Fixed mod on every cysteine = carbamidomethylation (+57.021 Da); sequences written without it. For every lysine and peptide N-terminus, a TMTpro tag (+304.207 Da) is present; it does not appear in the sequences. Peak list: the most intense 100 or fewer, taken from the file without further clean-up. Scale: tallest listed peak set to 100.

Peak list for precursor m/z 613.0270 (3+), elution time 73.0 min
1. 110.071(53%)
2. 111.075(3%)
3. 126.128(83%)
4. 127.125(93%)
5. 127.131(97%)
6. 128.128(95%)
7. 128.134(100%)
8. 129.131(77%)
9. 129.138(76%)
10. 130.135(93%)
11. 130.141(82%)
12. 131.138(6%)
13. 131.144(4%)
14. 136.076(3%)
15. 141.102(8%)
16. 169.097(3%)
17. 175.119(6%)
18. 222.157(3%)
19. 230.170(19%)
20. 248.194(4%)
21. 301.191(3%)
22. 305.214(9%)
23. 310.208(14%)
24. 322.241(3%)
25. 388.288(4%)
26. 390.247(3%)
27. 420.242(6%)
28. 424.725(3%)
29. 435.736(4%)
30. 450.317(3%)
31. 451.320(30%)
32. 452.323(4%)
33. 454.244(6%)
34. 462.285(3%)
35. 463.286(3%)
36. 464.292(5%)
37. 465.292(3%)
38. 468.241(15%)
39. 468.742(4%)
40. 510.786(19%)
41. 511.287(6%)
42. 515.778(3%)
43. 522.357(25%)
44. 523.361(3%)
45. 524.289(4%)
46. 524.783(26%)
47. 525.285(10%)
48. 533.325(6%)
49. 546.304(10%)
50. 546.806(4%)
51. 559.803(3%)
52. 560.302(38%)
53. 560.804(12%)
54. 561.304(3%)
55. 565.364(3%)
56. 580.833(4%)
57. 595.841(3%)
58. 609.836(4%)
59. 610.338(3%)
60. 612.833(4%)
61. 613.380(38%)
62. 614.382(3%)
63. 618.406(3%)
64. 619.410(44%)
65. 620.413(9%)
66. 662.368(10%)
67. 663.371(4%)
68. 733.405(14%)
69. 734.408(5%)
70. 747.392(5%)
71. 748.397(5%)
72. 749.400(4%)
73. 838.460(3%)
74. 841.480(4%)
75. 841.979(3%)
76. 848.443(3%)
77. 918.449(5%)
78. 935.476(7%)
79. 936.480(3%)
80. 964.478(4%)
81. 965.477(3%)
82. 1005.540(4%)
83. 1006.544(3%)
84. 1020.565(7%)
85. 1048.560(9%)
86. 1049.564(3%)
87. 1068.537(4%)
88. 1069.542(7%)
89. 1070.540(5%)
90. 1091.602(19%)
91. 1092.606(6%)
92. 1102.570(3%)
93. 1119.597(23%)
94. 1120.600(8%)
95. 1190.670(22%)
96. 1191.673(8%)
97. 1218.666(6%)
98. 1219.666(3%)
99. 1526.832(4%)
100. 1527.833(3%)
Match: REEESLAVPAK [99%]
Source protein: Uncharacterized protein C19orf47 (C19orf47, Q8N9M1)
Protein's organism: Homo sapiens
Order not fixed by the main ion series: R1-E4
Fragment assignments:
126.128  tag reporter
127.125  tag reporter
127.131  tag reporter
128.128  tag reporter
128.134  tag reporter
129.131  tag reporter
129.138  tag reporter
130.135  tag reporter
130.141  tag reporter
131.138  tag reporter
131.144  tag reporter
141.102  internal PA-CO
169.097  internal PA
305.214  intact tag
310.208  y(3)++
424.725  b(4)++
451.320  y(1)
452.323  y(1) 13C
468.241  b(5)++
468.742  b(5)++ 13C
515.778  b(6)-H2O++
522.357  y(2)
523.361  y(2) 13C
524.783  b(6)++
525.285  b(6)++ 13C
560.302  b(7)++
560.804  b(7)++ 13C
561.304  b(7)++ 13C2
609.836  b(8)++
610.338  b(8)++ 13C
619.410  y(3)
620.413  y(3) 13C
848.443  b(4)
918.449  b(5)-NH3
935.476  b(5)
936.480  b(5) 13C
1020.565  a(6)
1048.560  b(6)
1049.564  b(6) 13C
1091.602  a(7)
1092.606  a(7) 13C
1102.570  b(7)-NH3
1119.597  b(7)
1120.600  b(7) 13C
1190.670  a(8)
1191.673  a(8) 13C
1218.666  b(8)
1219.666  b(8) 13C

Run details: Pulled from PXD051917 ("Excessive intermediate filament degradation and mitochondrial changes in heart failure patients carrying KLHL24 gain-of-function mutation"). Sample from Homo sapiens. Proteins were digested with trypsin. Instrument = Orbitrap Exploris 480; fragmentation = HCD.